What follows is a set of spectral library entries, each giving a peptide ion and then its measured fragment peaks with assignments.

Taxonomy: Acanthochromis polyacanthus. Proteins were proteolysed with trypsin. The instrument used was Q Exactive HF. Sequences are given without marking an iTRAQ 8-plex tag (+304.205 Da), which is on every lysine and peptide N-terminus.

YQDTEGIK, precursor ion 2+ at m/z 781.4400
139.086	22	?
141.093	11	?
141.104	18	?
143.100	31	?
145.110	31	?
147.108	30	?
149.116	24	?
157.097	8	?
159.104	5	?
160.087	7	?
161.110	13	?
162.095	2	?
163.098	8	?
165.117	9	?
166.102	3	?
188.110	7	?
188.151	3	?
200.180	3	?
201.183	100	?
203.184	20	?
205.191	38	?
219.194	67	?
221.193	13	?
223.201	24	?
233.132	3	?
251.141	5	?
304.224	2	?
305.209	23	cleaved tag
419.253	3	?
420.237	9	?
434.250	2	?
436.250	3	?
440.277	8	a1+
451.315	41	y1+
468.273	32	b1+
489.258	2	?
538.348	3	?
596.334	13	b2+
621.421	11	y3+
711.358	20	b3+
750.463	3	y4+
812.414	5	b4+
850.369	3	?
851.512	11	y5+
852.505	3	?
941.449	9	b5+
953.445	2	?
966.534	5	y6+
998.473	13	b6+
999.465	7	?
1077.568	3	y7-NH3+
1083.556	2	a7+
1094.578	6	?
1111.555	12	b7+
1240.634	6	?
1256.654	12	?
1257.663	40	?
1259.638	8	?
1339.649	3	?
1341.649	2	?
1343.674	7	?
1399.730	3	?
1417.756	5	?
1421.758	2	?
Confidence in the match: 0.99